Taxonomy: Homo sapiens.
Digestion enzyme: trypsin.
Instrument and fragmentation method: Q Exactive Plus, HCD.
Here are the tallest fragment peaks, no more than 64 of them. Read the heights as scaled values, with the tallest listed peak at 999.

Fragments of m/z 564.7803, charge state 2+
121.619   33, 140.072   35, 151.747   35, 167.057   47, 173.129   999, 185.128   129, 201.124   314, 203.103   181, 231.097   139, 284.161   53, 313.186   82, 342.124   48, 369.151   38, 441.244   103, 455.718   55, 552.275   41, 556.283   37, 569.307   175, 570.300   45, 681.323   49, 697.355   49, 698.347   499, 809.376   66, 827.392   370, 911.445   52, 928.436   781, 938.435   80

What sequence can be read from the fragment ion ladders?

Given a precursor m/z of 564.7803 and a charge of 2+, the neutral mass equals 1127.546 Da.

The y-ion series, read from the C-terminus, with a start of 19.018 (water plus a proton):
y1 185.128: +166.110 = R(+10.01)
y2 313.186: +128.058 = Q
y3 441.244: +128.058 = Q
y4 569.307: +128.063 = Q
y5 698.347: +129.040 = E
y6 827.392: +129.045 = E
y7 928.436: +101.044 = T
Difference between MH+ and the last y ion: 200.12 = a mass that would fit L/I + S, or T + V

These steps get as far as [200.12 Da]TEEQQQR(+10), leaving the gaps open.

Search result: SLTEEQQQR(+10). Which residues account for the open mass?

200.12: SL, 200.116 by calculation
Peptide mass: 1127.545 Da (calculated).

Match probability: 99%
Explained peaks: 185.128 (y1), 313.186 (y2), 441.244 (y3), 569.307 (y4), 698.347 (y5), 827.392 (y6), 928.436 (y7), 201.124 (b2), 552.275 (y4-NH3), 681.323 (y5-NH3), 809.376 (y6-H2O), 455.718 (y7-H2O(2+)), 284.161 (b3-H2O), 173.129 (a2), 203.103 (int(TE-CO)), 231.097 (int(TE))